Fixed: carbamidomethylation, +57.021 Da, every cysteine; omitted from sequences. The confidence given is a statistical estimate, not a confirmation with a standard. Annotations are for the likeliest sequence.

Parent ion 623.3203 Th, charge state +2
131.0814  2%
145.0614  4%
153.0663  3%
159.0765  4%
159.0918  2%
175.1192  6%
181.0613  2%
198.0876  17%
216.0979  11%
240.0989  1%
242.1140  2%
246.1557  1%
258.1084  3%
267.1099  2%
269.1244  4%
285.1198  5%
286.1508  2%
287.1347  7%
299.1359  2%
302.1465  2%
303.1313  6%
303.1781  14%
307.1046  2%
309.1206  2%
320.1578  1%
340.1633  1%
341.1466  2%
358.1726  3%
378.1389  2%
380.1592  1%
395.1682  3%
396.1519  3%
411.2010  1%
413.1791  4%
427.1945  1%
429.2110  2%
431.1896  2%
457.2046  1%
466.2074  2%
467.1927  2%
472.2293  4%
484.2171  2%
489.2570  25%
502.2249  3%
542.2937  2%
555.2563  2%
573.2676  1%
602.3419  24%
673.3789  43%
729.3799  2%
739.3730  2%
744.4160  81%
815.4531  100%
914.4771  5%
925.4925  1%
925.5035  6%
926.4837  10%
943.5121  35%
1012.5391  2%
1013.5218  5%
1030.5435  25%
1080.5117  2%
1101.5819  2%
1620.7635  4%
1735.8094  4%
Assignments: {"y8+": 815.4531, "y7+": 744.4160, "y6+": 673.3789, "y9+": 943.5121, "y10+": 1030.5435, "y4+": 489.2570, "y5+": 602.3419, "b3-H2O+": 198.0876, "y3+": 303.1781, "b3+": 216.0979, "y9-NH3+": 926.4837, "internal-ASQ": 287.1347, "y1+": 175.1192, "b4+": 303.1313, "y10-NH3+": 1013.5218, "b4-H2O+": 285.1198, "internal-SA": 159.0765, "internal-ASQ-H2O": 269.1244, "b2+": 145.0614, "b5-H2O+": 413.1791, "y4-NH3+": 472.2293, "b6+": 502.2249, "internal-ASQA": 358.1726, "y11+": 1101.5819, "b6-H2O+": 484.2171, "y10-H2O+": 1012.5391, "y11-H2O++": 542.2937, "immonium W": 159.0918, "internal-SA-CO": 131.0814, "y3-NH3+": 286.1508, "b5+": 431.1896, "b7-H2O+": 555.2563, "b9-H2O+": 739.3730, "b7+": 573.2676, "y2+": 246.1557}
ID: GSASQAAALWGAR (prob. 99%)
Modified residues: none
Elemental formula: C53H84N18O17
Error: -0.1 ppm
Intensity explained: 87%
Bonds covered: 11 of 12
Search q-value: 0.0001
From protein: N-alpha-acetyltransferase 16, NatA auxiliary subunit-like (LOC113500220, A0A7E5W959)
Location: 175-187
Species: Trichoplusia ni
Neutral mass: 1244.626 Da
Residues whose order the peaks leave open: G1-S2

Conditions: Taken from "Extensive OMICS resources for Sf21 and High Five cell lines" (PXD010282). Species listed for the study: Spodoptera frugiperda and Trichoplusia ni. Conditions of this sample: strain: High Five; material: cells; extract: tryptic peptides, high pH reversed-phase prefractionated; method: MaxQuant Andromeda peak list, HCD FTMS. Proteins were cut into peptides with trypsin. Note that fragments of known charge are reported as if singly charged.